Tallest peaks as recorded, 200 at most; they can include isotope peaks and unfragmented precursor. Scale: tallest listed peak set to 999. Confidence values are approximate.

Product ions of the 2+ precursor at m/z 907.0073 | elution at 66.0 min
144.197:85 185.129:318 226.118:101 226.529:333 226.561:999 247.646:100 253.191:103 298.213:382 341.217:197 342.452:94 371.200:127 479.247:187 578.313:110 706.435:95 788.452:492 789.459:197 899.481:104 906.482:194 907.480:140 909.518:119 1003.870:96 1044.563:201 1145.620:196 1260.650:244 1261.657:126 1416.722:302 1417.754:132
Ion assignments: [(479.247, "y5"), (578.313, "y6 +V"), (788.452, "y8 +PI"), (1044.563, "y11 +GAQ"), (1145.620, "y12 +T"), (1260.650, "y13 +D"), (1416.722, "y15 +GV"), (185.129, "b2 +LA"), (298.213, "b3 +I"), (899.481, "y9-NH3"), (226.118, "QP internal"), (341.217, "AIVG internal"), (789.459, "y8+i"), (1261.657, "y13+i")]
Peptide call: LAIVGVDTGAQPIVSTSGK, near certain
Calculated monoisotopic mass: 1811.9993 Da
Precursor mass error: +0.4 ppm
Backbone bonds with an ion: 9 of 18
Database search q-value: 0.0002
From protein: asparagine synthase (glutamine-hydrolyzing) (FOMPIDRAFT_1154940, S8FYJ7)
Location: 50-68
Neutral mass: 1812.000 Da

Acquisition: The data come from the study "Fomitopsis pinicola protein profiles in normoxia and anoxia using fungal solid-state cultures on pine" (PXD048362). In terms of species, the sample is from Fomitopsis pinicola. The proteins were cleaved with trypsin. Mass spectrometer used: Orbitrap Exploris 480.